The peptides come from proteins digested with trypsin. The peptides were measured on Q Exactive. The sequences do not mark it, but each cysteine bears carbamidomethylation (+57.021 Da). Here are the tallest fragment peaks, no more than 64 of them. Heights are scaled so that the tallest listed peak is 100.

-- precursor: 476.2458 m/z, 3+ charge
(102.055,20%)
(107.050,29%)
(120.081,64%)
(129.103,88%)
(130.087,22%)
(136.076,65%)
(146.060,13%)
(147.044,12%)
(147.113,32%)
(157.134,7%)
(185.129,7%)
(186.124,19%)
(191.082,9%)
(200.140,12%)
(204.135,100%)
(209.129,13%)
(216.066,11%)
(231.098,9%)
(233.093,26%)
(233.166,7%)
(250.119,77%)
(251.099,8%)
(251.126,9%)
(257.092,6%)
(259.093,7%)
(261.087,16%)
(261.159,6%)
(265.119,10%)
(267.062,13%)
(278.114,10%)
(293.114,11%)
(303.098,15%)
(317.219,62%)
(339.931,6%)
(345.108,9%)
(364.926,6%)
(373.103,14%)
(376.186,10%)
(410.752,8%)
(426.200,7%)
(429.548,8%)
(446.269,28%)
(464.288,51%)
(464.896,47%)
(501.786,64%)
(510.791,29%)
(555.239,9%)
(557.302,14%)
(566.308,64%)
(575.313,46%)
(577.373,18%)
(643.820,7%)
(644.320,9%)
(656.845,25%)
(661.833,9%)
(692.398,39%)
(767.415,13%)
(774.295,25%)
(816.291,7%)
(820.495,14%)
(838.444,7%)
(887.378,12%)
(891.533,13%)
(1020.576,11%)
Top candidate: NYEEAKDLFLGK
Match probability: 99%
Theoretical neutral mass: 1425.7140 Da
Mass error: +1.1 ppm
Explained intensity: 73%
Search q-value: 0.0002
Organism: Oryctolagus cuniculus
Precursor neutral mass: 1425.716 Da
Order taken from the database: none
Fragment assignments: E immonium 102.06, F immonium 120.08, y1-18 129.10, y1-17 130.09, Y immonium 136.08, y1 147.11, y2-18 186.12, int. AK 200.14, y2 204.14, int. EE-28 231.10, int. LF-28 233.17, a2 250.12, int. EE 259.09, b2-17 261.09, int. LF 261.16, int. YE-28 265.12, b2 278.11, int. YE 293.11, y3 317.22, int. DLF 376.19, y7^2 410.75, y8^2 446.27, y4 464.29, y9-18^2 501.79, y9^2 510.79, y10-18^2 566.31, y10^2 575.31, y5 577.37, y11^2 656.85, y6 692.40, y7 820.50, y8 891.53, y9 1020.58